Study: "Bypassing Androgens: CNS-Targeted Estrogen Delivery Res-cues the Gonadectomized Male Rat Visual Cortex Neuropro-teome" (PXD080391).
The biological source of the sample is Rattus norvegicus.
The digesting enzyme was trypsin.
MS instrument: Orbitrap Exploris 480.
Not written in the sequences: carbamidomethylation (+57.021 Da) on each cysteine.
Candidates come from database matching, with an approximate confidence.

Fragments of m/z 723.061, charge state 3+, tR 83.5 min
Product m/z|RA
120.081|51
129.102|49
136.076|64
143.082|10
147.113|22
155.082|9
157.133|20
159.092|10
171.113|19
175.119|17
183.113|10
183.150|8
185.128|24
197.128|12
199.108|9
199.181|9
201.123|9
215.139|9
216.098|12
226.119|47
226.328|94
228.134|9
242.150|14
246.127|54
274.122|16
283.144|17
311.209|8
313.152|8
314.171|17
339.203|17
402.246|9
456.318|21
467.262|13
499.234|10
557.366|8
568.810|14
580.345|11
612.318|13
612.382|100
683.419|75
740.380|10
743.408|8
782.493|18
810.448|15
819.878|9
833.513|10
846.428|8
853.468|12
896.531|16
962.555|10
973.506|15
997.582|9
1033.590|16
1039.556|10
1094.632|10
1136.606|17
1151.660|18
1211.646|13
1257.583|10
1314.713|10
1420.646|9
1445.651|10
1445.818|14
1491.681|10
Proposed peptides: {"CLPQIQLYGPTNVAPIINR": "near certain, 99%"}
Mods: only the fixed ones
Chemical formula: C97H159N27O27S
Explained intensity: 42%
Backbone bonds with an ion: 14 of 18
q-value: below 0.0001
Protein's organism: Rattus norvegicus
Neutral mass: 2166.161 Da
Stretches of unproven order: C1-L2, P3-Q4, P15-I16, I17-N18
Fragment assignments: {"136.076": "Y immonium", "175.119": "y1", "246.127": "a2", "274.122": "b2", "313.152": "int. PTN", "339.203": "int. LPQ", "402.246": "y3", "467.262": "int. PQIQ", "499.234": "b4", "580.345": "int. PQIQL", "612.318": "b5", "612.382": "y5", "683.419": "y6", "740.380": "b6", "743.408": "int. PQIQLY", "782.493": "y7", "853.468": "b7", "896.531": "y8", "997.582": "y9", "1094.632": "y10", "1151.660": "y11", "1314.713": "y12"}
Probable second peptide in the scan: ALEVAEYLTPVLK, charge 2, m/z 723.42; its peaks: y1 147.113, b2 185.128, b3 314.171, y4 456.318, y5 557.366, y7 833.513, y8 962.555, y9 1033.590